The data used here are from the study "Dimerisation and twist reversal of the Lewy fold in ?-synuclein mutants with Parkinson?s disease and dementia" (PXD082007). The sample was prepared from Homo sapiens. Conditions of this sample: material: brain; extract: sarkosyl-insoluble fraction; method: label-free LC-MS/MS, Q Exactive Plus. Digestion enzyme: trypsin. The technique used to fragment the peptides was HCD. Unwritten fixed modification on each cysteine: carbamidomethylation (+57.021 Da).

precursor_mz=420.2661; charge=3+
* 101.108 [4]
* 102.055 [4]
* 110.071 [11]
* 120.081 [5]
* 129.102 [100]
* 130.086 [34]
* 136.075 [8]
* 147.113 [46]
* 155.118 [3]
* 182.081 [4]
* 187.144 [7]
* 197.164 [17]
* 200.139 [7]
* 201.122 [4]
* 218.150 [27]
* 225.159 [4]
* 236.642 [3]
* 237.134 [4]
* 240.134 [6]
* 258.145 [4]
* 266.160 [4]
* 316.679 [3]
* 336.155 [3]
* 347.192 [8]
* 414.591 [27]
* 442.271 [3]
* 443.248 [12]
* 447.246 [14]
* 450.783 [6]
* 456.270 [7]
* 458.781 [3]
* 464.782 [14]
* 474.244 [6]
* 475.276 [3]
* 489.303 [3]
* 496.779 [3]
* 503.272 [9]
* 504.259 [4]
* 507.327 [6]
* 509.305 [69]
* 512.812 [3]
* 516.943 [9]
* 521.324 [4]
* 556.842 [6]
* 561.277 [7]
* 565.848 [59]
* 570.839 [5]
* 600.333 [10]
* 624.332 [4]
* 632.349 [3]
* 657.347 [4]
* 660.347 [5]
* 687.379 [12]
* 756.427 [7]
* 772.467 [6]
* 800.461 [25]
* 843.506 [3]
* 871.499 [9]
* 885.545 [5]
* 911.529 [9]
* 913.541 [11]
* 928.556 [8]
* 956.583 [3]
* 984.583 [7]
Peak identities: 147.113 = y1; 218.150 = y2; 489.303 = y5; 458.781 = y9++; 509.305 = y10++; 565.848 = y11++; 928.556 = b9; 464.782 = b9++; 521.324 = b10++; 556.842 = b11++; 129.102 = y1-H2O; 130.086 = y1-NH3; 200.139 = y2-H2O; 201.122 = y2-NH3; 236.642 = y5-NH3++; 225.159 = b2-NH3; 911.529 = b9-NH3; 456.270 = b9-NH3++; 512.812 = b10-NH3++; 101.108 = a1; 414.591 = p-NH3+++
Likeliest peptide: KITGRLTSAIAK [high, 99%]
Chemical formula: C55H103N17O16
Calculated mass: 1257.7769 Da
Precursor mass error: -0.3 ppm
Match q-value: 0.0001
Protein match: Cullin-associated NEDD8-dissociated protein 1 (CAND1, Q86VP6)
Position in protein: 133-144
Protein's organism: Homo sapiens
Order not shown by the fragments: G4-T7, S8-A9